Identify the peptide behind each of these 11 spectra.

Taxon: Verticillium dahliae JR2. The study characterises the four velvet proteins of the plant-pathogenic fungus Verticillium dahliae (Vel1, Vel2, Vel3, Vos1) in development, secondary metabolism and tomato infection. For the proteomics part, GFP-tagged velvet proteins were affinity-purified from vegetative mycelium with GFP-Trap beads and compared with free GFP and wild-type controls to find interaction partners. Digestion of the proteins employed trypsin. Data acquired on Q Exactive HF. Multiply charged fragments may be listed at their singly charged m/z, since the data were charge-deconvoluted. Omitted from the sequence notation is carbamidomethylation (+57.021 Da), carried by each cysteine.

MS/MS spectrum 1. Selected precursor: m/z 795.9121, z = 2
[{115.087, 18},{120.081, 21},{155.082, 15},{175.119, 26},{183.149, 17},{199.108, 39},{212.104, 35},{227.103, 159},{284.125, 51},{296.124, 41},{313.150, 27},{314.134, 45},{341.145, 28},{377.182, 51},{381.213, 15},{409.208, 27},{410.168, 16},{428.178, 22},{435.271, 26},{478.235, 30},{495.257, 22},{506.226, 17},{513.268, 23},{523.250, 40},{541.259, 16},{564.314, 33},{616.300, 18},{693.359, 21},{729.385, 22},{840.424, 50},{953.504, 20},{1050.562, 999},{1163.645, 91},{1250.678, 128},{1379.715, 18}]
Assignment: GGPESLPIFEELFR - 99%
Modifications: none | Protein: Eukaryotic translation initiation factor 3 subunit L (BJF96_g1567, A0A2J8ESZ6) | Residues: 326-339
Peaks accounted for:
y8 1050.562
int. PE 227.103
y10 1250.678
y9 1163.645
int. GPE 284.125
y6 840.424
int. PES 314.134
int. PES-18 296.124
b6-18 523.250
int. PE-28 199.108
b3 212.104
y4 564.314
b4 341.145
a4 313.150
y1 175.119
y3 435.271
a6 513.268
int. PIFEEL 729.385
b5 428.178
imm. F 120.081
y5 693.359
y7 953.504
int. PIFEE 616.300
y11 1379.715
b5-18 410.168
b6 541.259
int. GP 155.082

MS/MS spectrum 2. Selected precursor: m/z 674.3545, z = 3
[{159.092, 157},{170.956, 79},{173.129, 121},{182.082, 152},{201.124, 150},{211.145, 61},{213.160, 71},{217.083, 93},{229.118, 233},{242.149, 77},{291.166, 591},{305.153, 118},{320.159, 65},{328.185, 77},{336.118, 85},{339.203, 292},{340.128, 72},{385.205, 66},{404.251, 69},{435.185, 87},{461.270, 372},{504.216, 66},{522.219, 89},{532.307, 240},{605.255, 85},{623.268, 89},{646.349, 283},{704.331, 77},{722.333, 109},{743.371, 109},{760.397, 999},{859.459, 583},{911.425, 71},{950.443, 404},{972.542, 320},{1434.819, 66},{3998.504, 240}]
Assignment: VTSDYGVLDVLVNNAGISGK - 99%
Modifications: none | Protein: Short chain dehydrogenase (BJF96_g10302, A0AA45AH17) | Residues: 80-99
Peaks accounted for:
y8 760.397
y3 291.166
y9 859.459
b9 950.443
y5 461.270
y10 972.542
y7 646.349
y6 532.307
int. LD 229.118
b2 201.124
a2 173.129
y8-17 743.371
b7 722.333
b6 623.268
int. DYGV 435.185
int. DYG 336.118
b6-18 605.255
int. VLD 328.185
b7-18 704.331
int. AGI 242.149
int. VL 213.160
y4 404.251
int. GVLD 385.205
int. YGV 320.159

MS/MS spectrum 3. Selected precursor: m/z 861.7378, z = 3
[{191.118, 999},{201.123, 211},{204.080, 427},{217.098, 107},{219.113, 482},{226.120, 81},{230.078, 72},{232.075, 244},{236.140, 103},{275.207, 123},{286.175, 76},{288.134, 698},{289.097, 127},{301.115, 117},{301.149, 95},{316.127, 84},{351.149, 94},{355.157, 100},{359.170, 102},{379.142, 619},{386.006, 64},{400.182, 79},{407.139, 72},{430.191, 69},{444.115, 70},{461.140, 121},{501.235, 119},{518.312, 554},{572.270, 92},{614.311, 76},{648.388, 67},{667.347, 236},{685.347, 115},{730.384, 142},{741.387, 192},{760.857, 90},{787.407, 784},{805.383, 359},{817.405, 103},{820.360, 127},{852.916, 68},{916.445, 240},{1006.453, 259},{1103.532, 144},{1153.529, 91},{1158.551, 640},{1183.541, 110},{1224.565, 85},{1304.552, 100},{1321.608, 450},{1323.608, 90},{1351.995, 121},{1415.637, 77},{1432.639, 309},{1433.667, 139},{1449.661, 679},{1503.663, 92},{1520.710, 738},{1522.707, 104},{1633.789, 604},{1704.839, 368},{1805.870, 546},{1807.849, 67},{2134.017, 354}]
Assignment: AFCAGGDVTALAQYNQEGPDGWKK - 99%
Modifications: only the fixed ones
Peaks accounted for:
a2 191.118
y7 787.407
y13 1520.710
y12 1449.661
y10 1158.551
b3 379.142
y14 1633.789
y4 518.312
y16 1805.870
b2 219.113
y11 1321.608
int. CA-28 204.080
y15 1704.839
y20 2134.017
y12-17 1432.639
int. CA 232.075
y8 916.445
int. VT 201.123
y6 730.384
int. CAG 289.097
y2 275.207
int. AGGD 301.115
y14^2 817.405
a3 351.149
y13-17 1503.663
y13^2 760.857
int. TAL 286.175
int. GGD 230.078
y15^2 852.916

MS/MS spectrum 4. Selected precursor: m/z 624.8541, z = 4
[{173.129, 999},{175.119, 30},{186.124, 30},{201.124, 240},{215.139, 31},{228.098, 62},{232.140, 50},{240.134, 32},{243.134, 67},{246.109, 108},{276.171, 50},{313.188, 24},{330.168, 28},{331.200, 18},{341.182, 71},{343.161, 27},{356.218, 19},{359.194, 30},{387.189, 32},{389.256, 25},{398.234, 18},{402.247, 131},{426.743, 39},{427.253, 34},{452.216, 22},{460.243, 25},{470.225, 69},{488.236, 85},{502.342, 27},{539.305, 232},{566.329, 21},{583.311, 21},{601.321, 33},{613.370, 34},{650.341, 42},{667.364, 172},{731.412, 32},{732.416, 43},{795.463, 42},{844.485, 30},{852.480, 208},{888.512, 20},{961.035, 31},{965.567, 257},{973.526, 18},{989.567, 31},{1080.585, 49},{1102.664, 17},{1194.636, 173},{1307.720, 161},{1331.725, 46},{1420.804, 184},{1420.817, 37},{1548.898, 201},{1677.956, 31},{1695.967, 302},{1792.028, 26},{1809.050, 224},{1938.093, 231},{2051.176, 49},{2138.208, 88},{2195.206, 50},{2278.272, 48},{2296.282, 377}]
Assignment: TVTGSLEIFKLLNDLGKQHGIGR - 99%
Modifications: none | Protein: Argininosuccinate synthase (BJF96_g8571, A0A2J8D106) | Residues: 242-264
Peaks accounted for:
a2 173.129
y21 2296.282
y15 1695.967
y9 965.567
b2 201.124
y5 539.305
y17 1938.093
y16 1809.050
y8 852.480
y14 1548.898
y13 1420.804
y11 1194.636
y6 667.364
y12 1307.720
y4 402.247
int. TGS 246.109
y19 2138.208
b4-18 341.182
int. LE 243.134
int. TGS-18 228.098
int. FK 276.171
y2 232.140
y18 2051.176
y10 1080.585
y21-18 2278.272
y20^3 732.416
y7 795.463
y6-17 650.341
y8^2 426.743
int. GSLE 387.189
y15-18 1677.956
y17-17^2 961.035
int. LE-28 215.139
b4 359.194
y1 175.119
int. GK 186.124
int. SLE 330.168
int. LND 343.161
int. IFKL 502.342
y16-17 1792.028
int. IFK 389.256
int. LEI 356.218
a4 331.200
y7^2 398.234

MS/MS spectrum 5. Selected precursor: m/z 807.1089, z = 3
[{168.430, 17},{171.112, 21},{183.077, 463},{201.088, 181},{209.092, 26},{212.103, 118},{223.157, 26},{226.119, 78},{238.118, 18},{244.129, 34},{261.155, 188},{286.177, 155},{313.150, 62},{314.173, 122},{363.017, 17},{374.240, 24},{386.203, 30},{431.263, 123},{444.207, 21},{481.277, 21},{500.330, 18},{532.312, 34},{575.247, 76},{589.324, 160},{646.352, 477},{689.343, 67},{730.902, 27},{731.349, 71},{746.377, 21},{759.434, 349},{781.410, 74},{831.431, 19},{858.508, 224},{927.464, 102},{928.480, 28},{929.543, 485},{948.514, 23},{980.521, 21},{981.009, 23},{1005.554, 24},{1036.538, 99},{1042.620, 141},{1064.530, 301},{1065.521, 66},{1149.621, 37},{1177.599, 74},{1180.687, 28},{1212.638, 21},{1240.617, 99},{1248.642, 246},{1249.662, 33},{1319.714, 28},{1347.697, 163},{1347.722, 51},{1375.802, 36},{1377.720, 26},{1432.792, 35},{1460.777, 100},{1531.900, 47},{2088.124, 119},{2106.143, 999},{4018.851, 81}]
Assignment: [Acetyl]-SALPNTFDRPVHIAVIGGTGLNK - 99%
Modifications: acetylation on the N-terminus | Protein: S-methyl-5'-thioadenosine phosphorylase (BJF96_g2789, A0AA44WN69) | Residues: 2-24
Peaks accounted for:
y20 2106.143
y10 929.543
y7 646.352
b2-18 183.077
y8 759.434
y9 858.508
y2 261.155
b2 201.088
y6 589.324
a3 286.177
y11 1042.620
y4 431.263
b3 314.173
y20-18 2088.124
int. PN 212.103
b11 1240.617
int. PNTFD 575.247
b14^2 781.410
int. PNTFDR 731.349
b12^2 689.343
int. PNT 313.150
y15 1531.900
y14 1375.802
y2-17 244.129
y5 532.312
int. TGLN 386.203
y3 374.240
int. AV 171.112
a11 1212.638

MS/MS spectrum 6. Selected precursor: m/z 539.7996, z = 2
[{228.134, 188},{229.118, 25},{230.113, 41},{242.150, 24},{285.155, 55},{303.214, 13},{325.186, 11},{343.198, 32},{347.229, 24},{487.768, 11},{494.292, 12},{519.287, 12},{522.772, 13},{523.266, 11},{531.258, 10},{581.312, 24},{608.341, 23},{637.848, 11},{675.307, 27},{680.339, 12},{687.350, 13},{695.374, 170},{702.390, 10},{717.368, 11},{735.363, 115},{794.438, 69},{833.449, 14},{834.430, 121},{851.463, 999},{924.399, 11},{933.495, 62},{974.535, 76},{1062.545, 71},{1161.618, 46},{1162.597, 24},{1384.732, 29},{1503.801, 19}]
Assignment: NIGVSNFTVK - 99%
Modifications: none | Protein: NADP-dependent oxidoreductase domain-containing protein (BJF96_g3221, A0AA44WPV6) | Residues: 165-174
Peaks accounted for:
y8 851.463
b2 228.134
y6 695.374
y8-17 834.430
y7 794.438
b3 285.155
y3 347.229
y5 608.341
y8-18 833.449

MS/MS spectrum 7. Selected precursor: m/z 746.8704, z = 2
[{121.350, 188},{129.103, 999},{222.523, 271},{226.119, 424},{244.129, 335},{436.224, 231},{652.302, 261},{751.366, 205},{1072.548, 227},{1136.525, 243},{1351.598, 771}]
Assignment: DKIEQQVSEAM[Oxidation]AK - 90%
Modifications: oxidation on M11
Peaks accounted for:
y1-18 129.103
b2-18 226.119
b2 244.129
y6 652.302
y10 1136.525
y4 436.224
y7 751.366

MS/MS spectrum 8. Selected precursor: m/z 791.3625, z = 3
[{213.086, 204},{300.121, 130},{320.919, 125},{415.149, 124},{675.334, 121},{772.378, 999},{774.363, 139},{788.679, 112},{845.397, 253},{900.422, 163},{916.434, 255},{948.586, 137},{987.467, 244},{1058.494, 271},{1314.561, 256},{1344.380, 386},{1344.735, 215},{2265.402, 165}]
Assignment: KSAAESAEAAAAPDSDGAPAAEADAK - 90%
Modifications: none | Protein: PWWP domain-containing protein (BJF96_g2066, A0AA44WND2) | Residues: 59-84
Peaks accounted for:
y8 772.378
b12 1058.494
y14 1314.561
b10 916.434
b9 845.397
b11 987.467
int. PD 213.086
y10 900.422
b8 774.363
y7 675.334

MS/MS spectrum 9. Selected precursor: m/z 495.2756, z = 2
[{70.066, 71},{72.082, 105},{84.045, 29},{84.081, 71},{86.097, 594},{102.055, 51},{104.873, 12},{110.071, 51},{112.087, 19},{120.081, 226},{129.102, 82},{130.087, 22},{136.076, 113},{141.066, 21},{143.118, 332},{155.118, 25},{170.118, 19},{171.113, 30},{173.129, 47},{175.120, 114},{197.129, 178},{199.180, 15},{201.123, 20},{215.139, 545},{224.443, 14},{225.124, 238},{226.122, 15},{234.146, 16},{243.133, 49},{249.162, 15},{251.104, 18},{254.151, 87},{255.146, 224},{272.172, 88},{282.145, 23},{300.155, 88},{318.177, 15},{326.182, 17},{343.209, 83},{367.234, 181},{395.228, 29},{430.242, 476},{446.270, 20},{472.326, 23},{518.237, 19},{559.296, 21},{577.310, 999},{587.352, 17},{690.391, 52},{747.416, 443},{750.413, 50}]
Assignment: ELGIFSAPR - 99%
Modifications: none | Protein: Rhodanese domain-containing protein (BJF96_g711, A0A2J8CFZ1) | Residues: 136-144
Peaks accounted for:
y5 577.310
imm. L/I 86.097
a2 215.139
y4 430.242
y7 747.416
int. LG-28 143.118
b2-18 225.124
imm. F 120.081
y2-17 255.146
y1 175.120
b3 300.155
y2 272.172
y3 343.209
imm. P 70.066
y6 690.391
a1 102.055
b2 243.133
int. LG 171.113
b4-18 395.228
imm. E-18 84.045
b3-18 282.145
y5-18 559.296
imm. R-17 112.087
y3-17 326.182

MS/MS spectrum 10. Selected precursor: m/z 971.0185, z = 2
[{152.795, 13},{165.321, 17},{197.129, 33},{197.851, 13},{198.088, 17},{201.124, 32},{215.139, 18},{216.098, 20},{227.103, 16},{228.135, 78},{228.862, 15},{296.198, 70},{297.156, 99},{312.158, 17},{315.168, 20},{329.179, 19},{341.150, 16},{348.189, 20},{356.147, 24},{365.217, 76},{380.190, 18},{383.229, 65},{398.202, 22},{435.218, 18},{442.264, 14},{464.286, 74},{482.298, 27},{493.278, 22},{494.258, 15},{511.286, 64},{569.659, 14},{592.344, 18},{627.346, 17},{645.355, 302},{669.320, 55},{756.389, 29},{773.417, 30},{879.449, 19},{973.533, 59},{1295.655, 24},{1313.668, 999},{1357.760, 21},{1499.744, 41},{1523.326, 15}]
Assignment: LTVQSVPGADTVQPLSSGGK - 90%
Modifications: none | Protein: Uncharacterized protein (BJF96_g99, A0AA45ARZ8) | Residues: 672-691
Peaks accounted for:
y14 1313.668
y7 645.355
int. VQS-18 297.156
int. VQ 228.135
b3-18 296.198
b5-18 511.286
y10 973.533
b2-18 197.129
int. TV 201.124
y8 773.417
y8-17 756.389
y14-18 1295.655
int. VQS 315.168
y4 348.189
int. QS 216.098
int. TVQ 329.179
y5 435.218
b2 215.139
int. QS-18 198.088
y7-18 627.346
b4 442.264

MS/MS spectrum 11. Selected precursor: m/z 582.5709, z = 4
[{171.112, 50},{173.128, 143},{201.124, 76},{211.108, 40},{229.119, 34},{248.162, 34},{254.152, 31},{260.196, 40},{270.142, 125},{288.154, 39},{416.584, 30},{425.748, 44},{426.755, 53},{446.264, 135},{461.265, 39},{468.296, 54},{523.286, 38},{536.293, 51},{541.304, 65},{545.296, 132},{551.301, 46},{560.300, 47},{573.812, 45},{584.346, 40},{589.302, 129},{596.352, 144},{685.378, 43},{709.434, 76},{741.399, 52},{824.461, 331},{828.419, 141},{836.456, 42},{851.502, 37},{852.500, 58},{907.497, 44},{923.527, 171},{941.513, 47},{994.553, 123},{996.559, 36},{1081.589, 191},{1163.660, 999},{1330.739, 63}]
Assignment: TPVGSFLGSLSSLSAVDLGAHAIK - 90%
Modifications: none | Protein: acetyl-CoA C-acetyltransferase (BJF96_g4310, A0A2J8ECN1) | Residues: 15-38
Peaks accounted for:
y8 824.461
y11 1081.589
y9 923.527
y6 596.352
b9-18 828.419
b6 589.302
int. SLS-18 270.142
y10 994.553
y7 709.434
y11^2 541.304
y4 468.296
b8-18 741.399
a2 171.112
b10-18 941.513
y2 260.196
int. SLS 288.154
int. PVG 254.152